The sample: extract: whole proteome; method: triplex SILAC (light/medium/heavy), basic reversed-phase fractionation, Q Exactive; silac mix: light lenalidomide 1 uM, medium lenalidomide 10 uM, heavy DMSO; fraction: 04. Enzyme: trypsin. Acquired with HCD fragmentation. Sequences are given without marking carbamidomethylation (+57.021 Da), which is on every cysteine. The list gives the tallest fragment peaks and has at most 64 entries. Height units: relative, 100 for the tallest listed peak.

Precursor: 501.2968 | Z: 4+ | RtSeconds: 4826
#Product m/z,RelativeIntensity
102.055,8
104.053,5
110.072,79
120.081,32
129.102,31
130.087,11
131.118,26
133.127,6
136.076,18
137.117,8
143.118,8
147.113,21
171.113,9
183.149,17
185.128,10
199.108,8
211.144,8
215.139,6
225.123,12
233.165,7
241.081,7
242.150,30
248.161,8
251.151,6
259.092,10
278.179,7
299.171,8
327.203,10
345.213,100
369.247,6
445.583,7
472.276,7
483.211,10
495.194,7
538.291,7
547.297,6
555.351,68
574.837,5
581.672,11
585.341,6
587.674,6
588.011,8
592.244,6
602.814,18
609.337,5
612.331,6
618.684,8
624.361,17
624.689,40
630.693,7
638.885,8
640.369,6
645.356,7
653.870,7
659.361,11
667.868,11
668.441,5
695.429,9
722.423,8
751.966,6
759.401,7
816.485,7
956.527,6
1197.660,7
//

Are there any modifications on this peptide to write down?
None to report.

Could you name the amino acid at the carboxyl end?
K, that is, lysine.

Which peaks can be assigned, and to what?
y1 147.113 | y2 248.161 | y3 345.213 | y5 555.351 | y5 2+ 278.179 | y6 668.441 | y10 2+ 574.837 | y11 2+ 638.885 | y12 2+ 695.429 | y13 2+ 751.966 | y14 2+ 816.485 | y15 3+ 587.674 | b2 242.150 | b10 1197.660 | b11 2+ 667.868 | b11 3+ 445.583 | y1-H2O 129.102 | y1-NH3 130.087 | y3-H2O 327.203 | b2-NH3 225.123 | b4-NH3 483.211 | b11-NH3 2+ 659.361 | PT-CO internal 171.113 | LP-CO internal 183.149 | PT internal 199.108 | LP internal 211.144 | TL internal 215.139 | EE-H2O internal 241.081 | HL internal 251.151 | EE internal 259.092 | KTLE internal 472.276 | immonium E 102.055 | immonium H 110.072 | y15 3+ M+1 588.011

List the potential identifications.
#1 LQEEIIKTLEHLPIPTK - confident

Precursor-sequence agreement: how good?
The calculated value is m/z 501.2950, and the resulting error is +3.5 ppm.

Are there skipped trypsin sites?
The peptide has 1, after K7.

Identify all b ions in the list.
b2, b10 and b11.

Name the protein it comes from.
Histone-lysine N-methyltransferase SETD2 (SETD2, Q9BYW2), residues 1796 to 1812.